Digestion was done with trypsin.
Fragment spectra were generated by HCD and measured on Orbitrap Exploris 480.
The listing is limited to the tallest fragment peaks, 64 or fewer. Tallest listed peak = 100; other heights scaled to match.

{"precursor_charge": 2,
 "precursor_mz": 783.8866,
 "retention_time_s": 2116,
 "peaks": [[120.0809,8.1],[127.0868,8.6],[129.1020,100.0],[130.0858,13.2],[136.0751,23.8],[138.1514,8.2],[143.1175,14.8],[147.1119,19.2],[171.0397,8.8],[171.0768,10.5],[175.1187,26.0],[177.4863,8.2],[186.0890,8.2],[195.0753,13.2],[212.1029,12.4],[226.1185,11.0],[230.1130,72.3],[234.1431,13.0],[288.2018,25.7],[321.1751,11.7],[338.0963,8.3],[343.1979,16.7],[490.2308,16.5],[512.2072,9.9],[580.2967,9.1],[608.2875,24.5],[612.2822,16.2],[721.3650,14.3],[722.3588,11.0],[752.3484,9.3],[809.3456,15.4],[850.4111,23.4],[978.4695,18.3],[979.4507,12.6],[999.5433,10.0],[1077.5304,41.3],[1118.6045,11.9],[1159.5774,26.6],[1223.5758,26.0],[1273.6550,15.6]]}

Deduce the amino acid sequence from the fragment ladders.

The precursor is at m/z 783.8866, its charge is 2+, and its neutral mass is 1565.759 Da.

y ladder, starting at 19.018 for water plus a proton, read from the C-terminus:
y1 147.1119: +128.0941 = K
y2 234.1431: +87.0312 = S
y3 321.1751: +87.0320 = S
y(n) 608.2875: +287.1124 = a gap (could be T + W, in either order)
y(n) 721.3650: +113.0775 = L/I
y(n) 850.4111: +129.0461 = E
y(n) 978.4695: +128.0584 = Q
y(n) 1077.5304: +99.0609 = V
Delta (MH+ - last y): 489.24 = a gap, left open

b fragments, read from the N-terminus, starting with one proton (1.007):
b2 230.1130: +229.1057 = a gap (could be Q + T, in either order)
b3 343.1979: +113.0849 = L/I
b4 490.2308: +147.0329 = M(+15.99)

Result: {229.1057}LM[+15.9949]VQEL{287.1124}SSK, incomplete where a mass is shown. Mass does not tell L from I, so L stands for either.

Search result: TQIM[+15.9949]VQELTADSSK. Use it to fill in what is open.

Gap 229.1057 -> TQ (229.106)
Gap 287.1124 -> TAD (287.112)
The peptide's calculated mass is 1565.761 Da.

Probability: 99%
Ion assignments: 129.10 [y(1)-H2O], 230.11 [b(2)], 1077.53 [y(10)], 608.29 [y(6)], 850.41 [y(8)], 147.11 [y(1)], 978.47 [y(9)], 343.20 [b(3)], 490.23 [b(4)], 1273.66 [y(12)-CH4SO], 721.37 [y(7)], 130.09 [y(1)-NH3], 234.14 [y(2)], 212.10 [b(2)-H2O], 321.18 [y(3)]